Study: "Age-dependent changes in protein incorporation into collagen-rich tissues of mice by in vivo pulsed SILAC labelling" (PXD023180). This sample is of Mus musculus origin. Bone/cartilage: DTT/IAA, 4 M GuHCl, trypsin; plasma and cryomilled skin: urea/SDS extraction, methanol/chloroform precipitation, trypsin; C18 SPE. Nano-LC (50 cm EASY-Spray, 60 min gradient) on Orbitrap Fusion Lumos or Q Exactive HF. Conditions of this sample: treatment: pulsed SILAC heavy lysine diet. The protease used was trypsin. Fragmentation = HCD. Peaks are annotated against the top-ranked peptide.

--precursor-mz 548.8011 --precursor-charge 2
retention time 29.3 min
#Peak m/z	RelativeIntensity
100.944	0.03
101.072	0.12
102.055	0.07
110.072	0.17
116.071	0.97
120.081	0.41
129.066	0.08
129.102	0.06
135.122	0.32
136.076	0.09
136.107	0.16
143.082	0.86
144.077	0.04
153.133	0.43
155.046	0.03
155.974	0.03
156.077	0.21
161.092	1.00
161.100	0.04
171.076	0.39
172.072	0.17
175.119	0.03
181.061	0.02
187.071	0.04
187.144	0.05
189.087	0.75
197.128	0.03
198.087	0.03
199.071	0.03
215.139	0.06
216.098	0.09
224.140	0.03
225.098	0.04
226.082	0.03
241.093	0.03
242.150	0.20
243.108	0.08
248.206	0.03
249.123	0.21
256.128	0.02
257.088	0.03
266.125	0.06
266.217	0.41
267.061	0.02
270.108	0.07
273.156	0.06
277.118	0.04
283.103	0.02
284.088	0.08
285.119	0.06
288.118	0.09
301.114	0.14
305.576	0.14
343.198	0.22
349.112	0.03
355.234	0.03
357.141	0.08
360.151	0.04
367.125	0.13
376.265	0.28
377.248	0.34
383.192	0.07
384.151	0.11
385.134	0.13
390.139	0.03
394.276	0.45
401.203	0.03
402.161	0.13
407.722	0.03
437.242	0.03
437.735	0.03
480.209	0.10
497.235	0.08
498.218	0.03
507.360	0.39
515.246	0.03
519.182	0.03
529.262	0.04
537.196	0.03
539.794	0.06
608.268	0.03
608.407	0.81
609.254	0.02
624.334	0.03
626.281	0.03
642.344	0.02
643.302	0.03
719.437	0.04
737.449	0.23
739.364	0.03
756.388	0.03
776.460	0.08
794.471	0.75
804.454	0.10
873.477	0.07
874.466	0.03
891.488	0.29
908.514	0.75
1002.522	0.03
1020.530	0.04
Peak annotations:
  153.133 y1
  266.217 y2
  394.276 y3
  507.360 y4
  608.407 y5
  737.449 y6
  794.471 y7
  908.514 y8
  189.087 b2
  360.151 b4
  135.122 y1-H2O
  136.107 y1-NH3
  248.206 y2-H2O
  376.265 y3-H2O
  377.248 y3-NH3
  719.437 y6-H2O
  776.460 y7-H2O
  891.488 y8-NH3
  171.076 b2-H2O
  285.119 b3-H2O
  161.092 a2
  539.794 parent-H2O²⁺
  144.077 internal NG-CO
  172.072 internal NG
  187.071 internal GE
  187.144 internal TI-CO
  197.128 internal TI-H2O
  198.087 internal TN-H2O
  215.139 internal TI
  216.098 internal TN
  242.150 internal IQ
  270.108 internal GET-H2O
  283.103 internal NGE-H2O
  288.118 internal GET
  301.114 internal NGE
  343.198 internal TIQ
  355.234 internal IQL
  401.203 internal GETI
  402.161 internal TNGE
  101.072 immonium Q
  102.055 immonium E
Ranked matches: {"STNGETIQLK[Label:13C(6)]": 0.99}
PTMs: a heavy SILAC label on K10; Chemical formula: C39[13C]6H79N13O18; Monoisotopic mass: 1095.5867 Da; Share of listed intensity explained: 64%; Bonds covered: 8 of 9; Protein: Osteomodulin (Omd, O35103); Organism: Mus musculus; Precursor neutral mass: 1095.588 Da; Residues the ladder does not order: S1-T2